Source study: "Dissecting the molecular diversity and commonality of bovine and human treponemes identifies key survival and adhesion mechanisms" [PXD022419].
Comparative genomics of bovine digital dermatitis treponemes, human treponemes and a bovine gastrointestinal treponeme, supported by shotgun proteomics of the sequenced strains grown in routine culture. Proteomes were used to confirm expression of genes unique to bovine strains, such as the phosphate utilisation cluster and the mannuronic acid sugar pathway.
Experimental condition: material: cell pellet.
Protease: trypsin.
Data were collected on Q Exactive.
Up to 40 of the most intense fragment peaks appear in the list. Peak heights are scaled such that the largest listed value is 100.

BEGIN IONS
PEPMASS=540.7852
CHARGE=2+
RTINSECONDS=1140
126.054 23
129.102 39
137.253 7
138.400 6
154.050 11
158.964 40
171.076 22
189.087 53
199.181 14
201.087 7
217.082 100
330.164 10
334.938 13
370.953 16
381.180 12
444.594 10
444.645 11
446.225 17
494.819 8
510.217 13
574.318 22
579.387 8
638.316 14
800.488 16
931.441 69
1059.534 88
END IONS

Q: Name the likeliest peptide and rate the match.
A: SELIKEM(+15.99)SK
How sure: 0.99

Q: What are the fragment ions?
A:
- 129.102: y1-H2O
- 189.087: a2
- 217.082: b2
- 330.164: b3
- 381.180: y3
- 446.225: y4-CH4SO
- 510.217: y4
- 574.318: y5-CH4SO
- 638.316: y5
- 800.488: y7-CH4SO

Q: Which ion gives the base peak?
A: At m/z 217.082 the ion is b2, which denotes the first 2 residues (SE), charge 1+.

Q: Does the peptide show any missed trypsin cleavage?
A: The enzyme failed to cut after K5, giving a count of 1.

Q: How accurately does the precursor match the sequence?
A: A theoretical m/z of 540.7839 puts the error at +2.4 ppm.

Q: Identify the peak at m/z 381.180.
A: You are looking at y3 at m/z 381.180, which corresponds to the last 3 residues (MSK), charge 1+.